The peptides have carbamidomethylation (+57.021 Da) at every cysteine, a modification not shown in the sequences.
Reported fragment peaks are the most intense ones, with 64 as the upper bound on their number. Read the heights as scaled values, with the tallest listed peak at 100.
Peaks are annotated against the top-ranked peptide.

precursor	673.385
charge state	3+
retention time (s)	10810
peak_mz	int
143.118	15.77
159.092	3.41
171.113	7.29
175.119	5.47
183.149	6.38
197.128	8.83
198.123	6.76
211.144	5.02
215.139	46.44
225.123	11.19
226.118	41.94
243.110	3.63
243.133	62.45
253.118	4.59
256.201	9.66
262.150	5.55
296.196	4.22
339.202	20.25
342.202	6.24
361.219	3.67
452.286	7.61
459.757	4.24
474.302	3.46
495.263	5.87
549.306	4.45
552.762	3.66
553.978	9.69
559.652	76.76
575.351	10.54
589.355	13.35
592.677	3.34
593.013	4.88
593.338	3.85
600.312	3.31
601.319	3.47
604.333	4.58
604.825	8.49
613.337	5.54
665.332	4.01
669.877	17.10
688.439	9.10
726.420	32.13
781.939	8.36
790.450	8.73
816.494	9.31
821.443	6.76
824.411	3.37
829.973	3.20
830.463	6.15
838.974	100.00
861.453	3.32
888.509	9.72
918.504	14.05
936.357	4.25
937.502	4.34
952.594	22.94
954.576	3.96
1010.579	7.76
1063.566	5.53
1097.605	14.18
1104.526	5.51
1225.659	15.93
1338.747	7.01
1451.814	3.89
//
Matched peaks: {"175.119": "y1", "262.150": "y2", "361.219": "y3", "474.302": "y4", "575.351": "y5", "688.439": "y6", "816.494": "y7", "1010.579": "y9", "1097.605": "y10", "549.306": "y10(2+)", "1225.659": "y11", "613.337": "y11(2+)", "1338.747": "y12", "669.877": "y12(2+)", "726.420": "y13(2+)", "790.450": "y14(2+)", "838.974": "y15(2+)", "559.652": "y15(3+)", "888.509": "y16(2+)", "592.677": "y16(3+)", "243.133": "b2", "342.202": "b3", "604.333": "y11-H2O(2+)", "604.825": "y11-NH3(2+)", "781.939": "y14-NH3(2+)", "829.973": "y15-H2O(2+)", "830.463": "y15-NH3(2+)", "225.123": "b2-H2O", "215.139": "a2", "197.128": "internal VP", "198.123": "internal PQ-CO", "226.118": "internal PQ", "339.202": "internal PQL", "452.286": "internal PQLI", "593.013": "y16(3+) iso1"}
Candidate: ELVPQLIQSGHQLTLVSR
Assignment confidence: 0.99
PTMs: none
Formula: C89H152N26O27
Share of listed intensity explained: 76%
Measured neutral mass: 2017.133 Da

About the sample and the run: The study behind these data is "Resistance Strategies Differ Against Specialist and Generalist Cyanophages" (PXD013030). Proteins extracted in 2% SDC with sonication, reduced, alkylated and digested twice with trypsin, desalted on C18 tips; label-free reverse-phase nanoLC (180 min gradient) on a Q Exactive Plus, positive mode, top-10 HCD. Conditions of this sample: organism: Synechococcus; treatment: uninfected. The sample was digested using trypsin. Fragmentation type: HCD.